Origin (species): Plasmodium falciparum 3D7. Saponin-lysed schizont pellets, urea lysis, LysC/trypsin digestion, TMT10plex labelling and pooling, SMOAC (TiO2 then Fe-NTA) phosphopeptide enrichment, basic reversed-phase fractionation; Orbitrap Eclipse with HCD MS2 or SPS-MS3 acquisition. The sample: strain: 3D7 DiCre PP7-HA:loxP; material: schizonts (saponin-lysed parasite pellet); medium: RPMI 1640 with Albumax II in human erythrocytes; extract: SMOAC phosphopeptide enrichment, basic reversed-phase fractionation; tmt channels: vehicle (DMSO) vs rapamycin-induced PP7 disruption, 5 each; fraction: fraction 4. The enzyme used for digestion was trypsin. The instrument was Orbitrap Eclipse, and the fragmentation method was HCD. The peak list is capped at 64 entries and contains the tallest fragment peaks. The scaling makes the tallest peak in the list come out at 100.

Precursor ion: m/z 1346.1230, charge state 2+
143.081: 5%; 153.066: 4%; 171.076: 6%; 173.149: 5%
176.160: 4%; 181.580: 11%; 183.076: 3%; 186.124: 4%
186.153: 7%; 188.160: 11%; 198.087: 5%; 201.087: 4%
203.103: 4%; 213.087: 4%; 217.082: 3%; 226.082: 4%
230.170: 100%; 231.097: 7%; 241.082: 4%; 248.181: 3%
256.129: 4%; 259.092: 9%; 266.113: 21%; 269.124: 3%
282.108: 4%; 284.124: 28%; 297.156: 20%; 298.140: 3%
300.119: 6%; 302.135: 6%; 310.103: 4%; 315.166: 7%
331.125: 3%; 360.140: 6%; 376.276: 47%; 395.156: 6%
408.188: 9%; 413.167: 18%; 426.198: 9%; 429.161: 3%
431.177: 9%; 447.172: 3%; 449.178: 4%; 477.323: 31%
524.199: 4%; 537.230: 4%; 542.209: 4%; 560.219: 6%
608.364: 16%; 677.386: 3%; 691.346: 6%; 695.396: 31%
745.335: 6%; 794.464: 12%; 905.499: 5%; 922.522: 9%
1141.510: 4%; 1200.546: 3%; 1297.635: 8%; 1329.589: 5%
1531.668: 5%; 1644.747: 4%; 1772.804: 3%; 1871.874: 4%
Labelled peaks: 183.076 (b2-H2O), 201.087 (b2), 230.170 (intact tag), 284.124 (b3-H2O), 297.156 (int. NSI-H2O), 302.135 (b3), 315.166 (int. NSI), 331.125 (int. SEN), 360.140 (int. TEE), 376.276 (y1), 413.167 (b4-H2O), 431.177 (b4), 447.172 (int. STEE), 477.323 (y2), 542.209 (b5-H2O), 560.219 (b5), 608.364 (y3), 677.386 (y4-H2O), 695.396 (y4), 794.464 (y5), 905.499 (y6-NH3), 922.522 (y6), 1141.510 (b10-H3PO4)
Potential peptides: {"(+42.01)-ASTEEVS(+79.97)QERSENSIQVSMTK(+229.16)": "40%", "(+42.01)-ASTEEVSQERS(+79.97)ENSIQVSMTK(+229.16)": "30%", "(+42.01)-ASTEEVSQERSENS(+79.97)IQVSMTK(+229.16)": "25%"}
Protein match: Endonuclease ALBA3 (ALBA3, Q8IJX8)
Taxon: Plasmodium falciparum
Neutral mass: 2690.231 Da